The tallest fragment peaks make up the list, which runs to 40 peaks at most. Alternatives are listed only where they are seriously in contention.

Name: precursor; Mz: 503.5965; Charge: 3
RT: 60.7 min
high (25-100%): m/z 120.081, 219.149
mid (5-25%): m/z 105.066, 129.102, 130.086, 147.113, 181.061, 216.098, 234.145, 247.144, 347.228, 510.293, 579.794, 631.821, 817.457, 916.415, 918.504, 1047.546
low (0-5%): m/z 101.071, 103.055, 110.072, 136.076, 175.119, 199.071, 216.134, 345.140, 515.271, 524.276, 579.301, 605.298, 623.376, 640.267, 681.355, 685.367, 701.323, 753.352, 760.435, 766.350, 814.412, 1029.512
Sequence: FVSQETGHLYISK - secure, 99%
Monoisotopic mass: 1507.7671 Da; Precursor mass error: +0.4 ppm; Share of listed intensity explained: 84%; From protein: Contactin-3 (CNTN3, Q9P232); Location: 173-185; Taxon: Homo sapiens; Order taken from the database: S3-Q4
Peak identities: y1 147.113 | y2 234.145 | y3 347.228 | y4 510.293 | y5 623.376 | y6 760.435 | y7 817.457 | y8 918.504 | y9 1047.546 | y9^2+ 524.276 | y11^2+ 631.821 | y12^2+ 681.355 | b2 247.144 | y1-H2O 129.102 | y1-NH3 130.086 | y2-H2O 216.134 | y9-H2O^2+ 515.271 | y10-H2O^2+ 579.301 | y10-NH3^2+ 579.794 | a2 219.149 | int(SQ) 216.098 | int(SQE) 345.140 | immonium Q 101.071 | immonium H 110.072 | immonium F 120.081 | immonium Y 136.076

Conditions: Species: Homo sapiens. Experimental condition: extract: depleted plasma, basic reversed-phase peptide fraction; fraction: 2. Digestion: trypsin. Fragmentation technique: HCD.